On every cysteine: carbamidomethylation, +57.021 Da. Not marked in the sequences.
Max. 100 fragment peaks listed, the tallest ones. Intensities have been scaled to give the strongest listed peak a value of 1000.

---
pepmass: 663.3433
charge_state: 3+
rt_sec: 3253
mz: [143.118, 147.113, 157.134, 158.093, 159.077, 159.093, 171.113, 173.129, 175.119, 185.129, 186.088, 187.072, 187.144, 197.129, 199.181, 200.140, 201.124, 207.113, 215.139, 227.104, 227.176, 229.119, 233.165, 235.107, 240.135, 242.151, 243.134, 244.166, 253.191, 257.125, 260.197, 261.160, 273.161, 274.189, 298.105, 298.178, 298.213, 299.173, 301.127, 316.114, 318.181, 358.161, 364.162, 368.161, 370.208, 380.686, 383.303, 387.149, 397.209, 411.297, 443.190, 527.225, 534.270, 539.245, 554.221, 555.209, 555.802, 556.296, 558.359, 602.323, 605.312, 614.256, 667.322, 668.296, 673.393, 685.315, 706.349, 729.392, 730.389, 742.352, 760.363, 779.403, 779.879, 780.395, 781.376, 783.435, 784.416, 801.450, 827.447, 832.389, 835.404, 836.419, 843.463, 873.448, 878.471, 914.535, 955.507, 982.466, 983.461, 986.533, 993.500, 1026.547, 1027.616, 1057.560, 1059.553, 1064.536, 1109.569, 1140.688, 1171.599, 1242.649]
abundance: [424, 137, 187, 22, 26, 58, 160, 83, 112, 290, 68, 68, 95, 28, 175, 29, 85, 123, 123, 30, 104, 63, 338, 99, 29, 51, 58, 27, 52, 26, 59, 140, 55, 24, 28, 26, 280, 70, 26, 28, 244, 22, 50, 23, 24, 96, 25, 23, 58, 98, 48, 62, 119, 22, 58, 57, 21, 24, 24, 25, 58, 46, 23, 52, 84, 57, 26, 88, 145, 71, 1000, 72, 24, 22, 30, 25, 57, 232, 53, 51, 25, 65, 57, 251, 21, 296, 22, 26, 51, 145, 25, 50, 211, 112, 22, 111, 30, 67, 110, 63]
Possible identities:
- GIFLEDAANALIPEHYSK - 99%
Chemical formula: C91H138N22O28
Calculated monoisotopic mass: 1987.0051 Da
Mass error: +1.5 ppm
Share of listed intensity explained: 41%
Cleavages seen: 11 of 17
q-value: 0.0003
Precursor neutral mass: 1987.008 Da
Fragment matches:
  143.118 a2
  147.113 y1
  171.113 b2
  257.125 int AAN
  298.105 int EDA-H2O
  298.213 int ALI
  299.173 int NAL
  316.114 int EDA
  318.181 b3
  358.161 int LED
  364.162 int PEH
  370.208 int ANAL
  380.686 y6++
  387.149 int EDAA
  397.209 y3
  527.225 int PEHY
  534.270 y4
  614.256 int PEHYS
  706.349 y13-NH3++
  742.352 y6-H2O
  760.363 y6
  873.448 y7
  986.533 y8
  1057.560 y9
  1171.599 y10
  1242.649 y11

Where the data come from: Protein cleavage by trypsin.